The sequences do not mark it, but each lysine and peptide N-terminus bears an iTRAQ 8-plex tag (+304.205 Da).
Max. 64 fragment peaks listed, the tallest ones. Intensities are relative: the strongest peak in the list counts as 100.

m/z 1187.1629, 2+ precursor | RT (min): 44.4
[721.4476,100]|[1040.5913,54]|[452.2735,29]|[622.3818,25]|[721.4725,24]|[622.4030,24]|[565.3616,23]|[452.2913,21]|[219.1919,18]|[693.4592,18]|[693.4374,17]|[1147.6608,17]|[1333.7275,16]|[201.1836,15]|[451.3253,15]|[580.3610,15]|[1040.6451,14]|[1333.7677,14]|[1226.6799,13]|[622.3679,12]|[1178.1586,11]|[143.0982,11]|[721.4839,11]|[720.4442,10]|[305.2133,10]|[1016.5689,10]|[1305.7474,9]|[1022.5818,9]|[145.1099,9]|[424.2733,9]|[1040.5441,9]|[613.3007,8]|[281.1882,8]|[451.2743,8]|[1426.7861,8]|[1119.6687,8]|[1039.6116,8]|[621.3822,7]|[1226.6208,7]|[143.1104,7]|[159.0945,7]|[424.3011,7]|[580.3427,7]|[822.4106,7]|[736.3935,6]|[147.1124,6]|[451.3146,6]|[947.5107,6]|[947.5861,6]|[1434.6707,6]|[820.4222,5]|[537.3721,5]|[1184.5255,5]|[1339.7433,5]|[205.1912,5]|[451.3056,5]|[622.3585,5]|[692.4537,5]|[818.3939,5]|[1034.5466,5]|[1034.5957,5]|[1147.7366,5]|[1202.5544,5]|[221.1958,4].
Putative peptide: FIGVPESLWPSYIEK (99%)
Molecular formula: C100[13C]14H173N23[15N]2O29
Monoisotopic mass: 2372.3241 Da
Mass error: -5.4 ppm
Share of listed intensity explained: 53%
Backbone bonds with an ion: 11 of 14
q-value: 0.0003
From protein: ABC transporter substrate-binding protein (TEU_08000, A0A097QUX1)
Residues: 72-86
Organism: Thermococcus eurythermalis
Measured neutral mass: 2372.311 Da
Fragment assignments: W immonium 159.0945 | cleaved tag 305.2133 | y(1) 451.3146 | b(1) 452.2735 | a(2) 537.3721 | b(2) 565.3616 | y(2) 580.3610 | b(3) 622.3818 | y(3) 693.4374 | a(4) 693.4592 | b(4) 721.4476 | b(7)-H2O 1016.5689 | y(6)-H2O 1022.5818 | b(7) 1034.5957 | y(6) 1040.5913 | a(8) 1119.6687 | b(8) 1147.6608 | p-H2O 2+ 1178.1586 | y(7) 1226.6799 | a(9) 1305.7474 | b(9) 1333.7275 | y(8) 1339.7433 | y(9) 1426.7861

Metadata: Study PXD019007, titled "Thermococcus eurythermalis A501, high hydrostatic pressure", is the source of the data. Derived from Thermococcus eurythermalis. Experimental condition: strain: A501; material: cells; medium: Thermococcales rich medium; genome: CP008887-CP008888. Proteins were cut into peptides with trypsin. The instrument in this experiment was TripleTOF 5600.